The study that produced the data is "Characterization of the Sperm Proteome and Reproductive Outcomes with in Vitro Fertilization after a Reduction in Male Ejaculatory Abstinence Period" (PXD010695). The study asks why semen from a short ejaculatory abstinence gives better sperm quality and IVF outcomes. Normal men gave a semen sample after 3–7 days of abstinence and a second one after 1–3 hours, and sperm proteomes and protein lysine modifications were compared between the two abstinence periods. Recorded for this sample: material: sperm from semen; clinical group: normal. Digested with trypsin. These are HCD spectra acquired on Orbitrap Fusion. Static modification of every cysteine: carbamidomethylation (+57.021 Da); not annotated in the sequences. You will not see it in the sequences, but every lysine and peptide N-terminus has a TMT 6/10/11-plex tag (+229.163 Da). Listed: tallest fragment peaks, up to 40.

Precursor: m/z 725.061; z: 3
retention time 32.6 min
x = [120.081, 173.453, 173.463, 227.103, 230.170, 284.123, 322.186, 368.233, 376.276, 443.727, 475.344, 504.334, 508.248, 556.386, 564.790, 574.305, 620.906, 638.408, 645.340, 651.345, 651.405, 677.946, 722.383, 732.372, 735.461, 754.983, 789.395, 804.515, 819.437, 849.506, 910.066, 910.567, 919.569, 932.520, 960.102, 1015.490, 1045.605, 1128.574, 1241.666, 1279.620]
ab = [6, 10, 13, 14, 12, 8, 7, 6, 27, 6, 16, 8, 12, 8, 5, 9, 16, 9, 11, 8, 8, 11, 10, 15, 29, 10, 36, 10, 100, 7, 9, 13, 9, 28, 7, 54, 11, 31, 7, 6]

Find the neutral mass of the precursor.
2172.161 Da, which is the difference m/z − 1.00728 multiplied by 3.

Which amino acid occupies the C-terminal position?
Arginine, symbol R.

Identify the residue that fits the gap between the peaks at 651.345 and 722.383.
The gap is 71.038, which matches alanine (A), residue mass 71.037.

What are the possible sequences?
TQDASGPELILPASIEFR, confident

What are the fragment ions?
y(7) 819.44
b(8) 1015.49
b(6) 789.40
b(9) 1128.57
y(8) 932.52
b(5) 732.37
PE internal 227.10
intact tag 230.17
b(4) 645.34
y(9) 1045.61
y(6) 722.38
b(3) 574.31
y(5) 651.35
GPE internal 284.12
y(2) 322.19
b(10) 1241.67
imm. F 120.08

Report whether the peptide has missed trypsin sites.
Zero missed sites.

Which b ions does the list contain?
b3, b4, b5, b6, b8, b9 and b10.